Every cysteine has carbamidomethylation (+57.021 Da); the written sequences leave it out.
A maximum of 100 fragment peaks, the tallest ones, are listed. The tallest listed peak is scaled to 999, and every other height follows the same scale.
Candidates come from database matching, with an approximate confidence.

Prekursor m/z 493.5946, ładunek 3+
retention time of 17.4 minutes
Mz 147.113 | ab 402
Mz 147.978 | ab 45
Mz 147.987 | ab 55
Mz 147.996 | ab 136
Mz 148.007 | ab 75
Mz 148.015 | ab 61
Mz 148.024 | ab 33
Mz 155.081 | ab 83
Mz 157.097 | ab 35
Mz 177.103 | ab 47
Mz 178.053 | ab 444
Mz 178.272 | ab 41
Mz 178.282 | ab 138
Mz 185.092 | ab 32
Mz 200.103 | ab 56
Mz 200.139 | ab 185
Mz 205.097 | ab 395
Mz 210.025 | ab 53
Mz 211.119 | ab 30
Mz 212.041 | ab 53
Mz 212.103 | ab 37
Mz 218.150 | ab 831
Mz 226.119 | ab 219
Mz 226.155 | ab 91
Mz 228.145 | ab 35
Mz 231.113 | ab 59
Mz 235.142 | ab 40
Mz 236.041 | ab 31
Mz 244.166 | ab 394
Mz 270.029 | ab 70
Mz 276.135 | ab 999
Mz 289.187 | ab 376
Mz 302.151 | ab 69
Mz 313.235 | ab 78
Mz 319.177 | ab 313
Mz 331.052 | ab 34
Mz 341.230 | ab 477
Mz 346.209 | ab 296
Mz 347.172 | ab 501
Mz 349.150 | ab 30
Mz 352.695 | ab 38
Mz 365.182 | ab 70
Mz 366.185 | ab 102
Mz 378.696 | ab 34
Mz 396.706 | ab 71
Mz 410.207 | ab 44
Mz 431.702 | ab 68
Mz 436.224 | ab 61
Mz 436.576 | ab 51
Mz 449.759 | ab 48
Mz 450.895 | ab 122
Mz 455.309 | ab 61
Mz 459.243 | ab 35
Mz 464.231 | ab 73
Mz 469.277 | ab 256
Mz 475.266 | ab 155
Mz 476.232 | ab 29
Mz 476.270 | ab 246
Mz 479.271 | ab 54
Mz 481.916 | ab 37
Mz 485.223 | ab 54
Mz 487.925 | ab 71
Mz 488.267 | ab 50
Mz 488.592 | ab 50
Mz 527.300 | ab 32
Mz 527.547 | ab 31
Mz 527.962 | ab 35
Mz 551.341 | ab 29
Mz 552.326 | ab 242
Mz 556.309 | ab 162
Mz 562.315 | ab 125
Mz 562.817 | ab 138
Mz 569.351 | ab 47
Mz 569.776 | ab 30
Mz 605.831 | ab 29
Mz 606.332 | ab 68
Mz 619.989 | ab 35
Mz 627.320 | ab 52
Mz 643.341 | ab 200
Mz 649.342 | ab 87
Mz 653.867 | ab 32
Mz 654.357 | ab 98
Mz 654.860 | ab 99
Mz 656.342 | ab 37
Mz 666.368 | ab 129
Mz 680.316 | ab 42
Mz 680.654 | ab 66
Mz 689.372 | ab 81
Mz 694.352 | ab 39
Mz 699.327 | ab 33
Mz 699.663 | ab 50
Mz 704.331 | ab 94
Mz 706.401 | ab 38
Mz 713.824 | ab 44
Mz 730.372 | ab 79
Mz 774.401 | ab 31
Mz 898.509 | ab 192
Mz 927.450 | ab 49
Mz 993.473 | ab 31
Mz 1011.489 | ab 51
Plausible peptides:
1. RALPNNT[-18.0106]SSSPQPK	low
2. RALPNNTS[-18.0106]SSPQPK	low
Species: Homo sapiens; Measured neutral mass: 1477.762 Da
Fragment annotation (first sequence): 147.113 y1; 211.119 b2-NH3; 226.155 y2-H2O; 228.145 b2; 235.142 y4++; 244.166 y2; 313.235 a3; 341.230 b3; 410.207 b8-NH3++; 464.231 y9++; 469.277 y4; 487.925 precursor-NH3+++; 552.326 b5; 556.309 y5; 569.776 y11++; 643.341 y6; 649.342 b6-NH3; 666.368 b6; 730.372 y7; 927.450 y9; 993.473 b10-NH3

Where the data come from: Species in the dataset: Homo sapiens and Mus musculus. The sample: genotype: JMJD5 catalytically dead mutant. Cleaved with trypsin. Run on Orbitrap Fusion Lumos, fragmented with HCD.